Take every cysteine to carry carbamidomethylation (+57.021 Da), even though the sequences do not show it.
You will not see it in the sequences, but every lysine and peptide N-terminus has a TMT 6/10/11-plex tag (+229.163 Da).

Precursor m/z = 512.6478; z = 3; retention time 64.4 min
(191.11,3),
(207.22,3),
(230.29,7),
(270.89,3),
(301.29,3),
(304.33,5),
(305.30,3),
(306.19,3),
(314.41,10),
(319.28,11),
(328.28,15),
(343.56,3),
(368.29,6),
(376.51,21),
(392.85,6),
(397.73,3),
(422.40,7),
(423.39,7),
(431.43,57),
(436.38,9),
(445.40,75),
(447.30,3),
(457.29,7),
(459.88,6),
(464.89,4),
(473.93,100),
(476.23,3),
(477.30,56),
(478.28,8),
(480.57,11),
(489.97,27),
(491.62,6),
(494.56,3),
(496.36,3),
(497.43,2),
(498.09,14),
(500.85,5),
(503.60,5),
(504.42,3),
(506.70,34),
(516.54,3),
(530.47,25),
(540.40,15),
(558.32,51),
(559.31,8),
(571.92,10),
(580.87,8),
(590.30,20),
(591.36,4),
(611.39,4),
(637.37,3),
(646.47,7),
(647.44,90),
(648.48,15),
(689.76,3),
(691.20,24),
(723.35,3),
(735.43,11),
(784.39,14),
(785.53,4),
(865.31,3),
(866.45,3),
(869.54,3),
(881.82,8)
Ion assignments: 328.28 (b4++) | 376.51 (b5++ or y1) | 436.38 (b6-H2O++) | 445.40 (b6++) | 457.29 (b2) | 473.93 (b7++) | 477.30 (y2) | 478.28 (y2 M+1) | 489.97 (y7++) | 506.70 (p-H2O+++) | 530.47 (b8++ or a3) | 540.40 (y8++ or b3-H2O) | 558.32 (b3) | 559.31 (b3 M+1) | 571.92 (b9-H2O++) | 580.87 (b9++) | 590.30 (y3) | 591.36 (y3 M+1) | 637.37 (b4-H2O) | 647.44 (y4) | 648.48 (y4 M+1) | 735.43 (b5-NH3) | 784.39 (y5) | 785.53 (y5 M+1)
Rank 1: LNTPPHGITK
Probability: 99%
Modifications: only the fixed ones
Monoisotopic mass: 1534.9237 Da
Precursor error: -1.4 ppm
Share of listed intensity explained: 70%
Bonds covered: 8 of 9
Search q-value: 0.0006
Species: Paratrimastix pyriformis
Order not shown by the fragments: L1-N2

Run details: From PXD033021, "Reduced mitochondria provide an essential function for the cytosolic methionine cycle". The origin of the sample is Paratrimastix pyriformis. Experimental condition: material: cells; tmt channels: differential centrifugation subcellular fractions (LOPIT). The digest was prepared with trypsin. The peptide ions were fragmented by CID; the mass spectrometer was Orbitrap Fusion. Fragment m/z values are accurate only to about 0.5.